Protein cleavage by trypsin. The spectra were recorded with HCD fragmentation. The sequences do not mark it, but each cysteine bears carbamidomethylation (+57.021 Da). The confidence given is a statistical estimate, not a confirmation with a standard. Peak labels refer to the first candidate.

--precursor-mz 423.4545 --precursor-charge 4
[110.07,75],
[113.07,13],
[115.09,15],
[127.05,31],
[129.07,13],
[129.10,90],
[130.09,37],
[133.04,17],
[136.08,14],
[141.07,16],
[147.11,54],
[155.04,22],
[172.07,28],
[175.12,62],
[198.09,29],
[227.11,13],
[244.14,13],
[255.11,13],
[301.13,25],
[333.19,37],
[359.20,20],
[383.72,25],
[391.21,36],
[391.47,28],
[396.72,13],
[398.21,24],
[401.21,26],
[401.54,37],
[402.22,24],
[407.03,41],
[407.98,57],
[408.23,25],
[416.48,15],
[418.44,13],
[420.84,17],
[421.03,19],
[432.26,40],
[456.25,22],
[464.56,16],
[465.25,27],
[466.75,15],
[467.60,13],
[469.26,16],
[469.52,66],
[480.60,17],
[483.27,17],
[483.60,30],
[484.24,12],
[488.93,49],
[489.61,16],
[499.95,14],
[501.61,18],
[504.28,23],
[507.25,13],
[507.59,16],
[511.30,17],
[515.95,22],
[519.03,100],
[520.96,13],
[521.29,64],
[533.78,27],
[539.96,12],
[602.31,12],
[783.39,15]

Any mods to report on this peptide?
Negative.

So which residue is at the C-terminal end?
K (lysine).

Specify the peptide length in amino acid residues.
Number of residues: 15.

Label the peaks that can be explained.
147.11 y1 +K; 396.72 y6++; 465.25 y7++ +H; 533.78 y8++ +H; 602.31 y9++ +H; 464.56 y11+++ +GM; 507.25 y13+++ +AG; 172.07 b2 +GN; 129.10 y1-H2O; 130.09 y1-NH3; 456.25 y7-H2O++; 155.04 b2-NH3; 110.07 immonium H; 507.59 y13+++ isotope

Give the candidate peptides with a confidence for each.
{"GNAGGMHHHRINFDK": "99%"}

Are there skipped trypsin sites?
Yes; the enzyme missed 1, after R10.

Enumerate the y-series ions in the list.
y1, y6, y7, y8, y9, y11 and y13.

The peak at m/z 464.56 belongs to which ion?
It is y11+++ at m/z 464.56: the last 11 residues (GMHHHRINFDK), charge 3+.